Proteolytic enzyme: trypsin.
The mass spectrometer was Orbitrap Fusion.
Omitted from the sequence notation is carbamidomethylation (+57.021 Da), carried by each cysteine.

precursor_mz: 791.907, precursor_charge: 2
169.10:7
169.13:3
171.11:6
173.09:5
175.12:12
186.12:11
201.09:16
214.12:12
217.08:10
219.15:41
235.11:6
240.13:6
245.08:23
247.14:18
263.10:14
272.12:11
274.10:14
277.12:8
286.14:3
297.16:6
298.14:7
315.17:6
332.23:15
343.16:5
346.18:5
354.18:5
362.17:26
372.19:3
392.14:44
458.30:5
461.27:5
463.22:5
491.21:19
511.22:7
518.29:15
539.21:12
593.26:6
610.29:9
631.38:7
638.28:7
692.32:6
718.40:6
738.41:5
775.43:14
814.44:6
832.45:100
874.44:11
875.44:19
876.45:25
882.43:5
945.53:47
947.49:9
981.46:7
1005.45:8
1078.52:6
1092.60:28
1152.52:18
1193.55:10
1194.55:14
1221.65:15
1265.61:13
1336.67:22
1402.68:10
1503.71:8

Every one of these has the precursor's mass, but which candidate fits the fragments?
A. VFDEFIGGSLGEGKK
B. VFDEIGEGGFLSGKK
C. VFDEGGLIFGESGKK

Candidate A, VFDEFIGGSLGEGKK. b and y ions matched: 14 for A, 7 for B and 8 for C.

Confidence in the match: 99%
Explained peaks: 171.11 is internal-IG; 186.12 is internal-GK; 217.08 is internal-DE-CO; 219.15 is a2; 235.11 is internal-FD-CO; 245.08 is internal-DE; 247.14 is b2; 263.10 is internal-FD; 277.12 is internal-EF; 297.16 is internal-EGK-H2O; 315.17 is internal-EGK; 332.23 is y3; 362.17 is b3; 372.19 is internal-GEGK; 392.14 is internal-FDE; 461.27 is y4; 463.22 is a4; 491.21 is b4; 518.29 is y5; 539.21 is internal-FDEF; 610.29 is a5; 631.38 is y6; 638.28 is b5; 775.43 is y8; 814.44 is y9-H2O; 832.45 is y9; 945.53 is y10; 1092.60 is y11; 1221.65 is y12; 1336.67 is y13
Probable second peptide in the scan: AAAEAGAACVTHLFNAQSQMGNR (3+, m/z 792.37): 175.12 is y1; 214.12 is b3; 343.16 is b4; 346.18 is y3; 692.32 is y6; 1005.45 is y9; 1152.52 is y10; 1265.61 is y11; 1503.71 is y13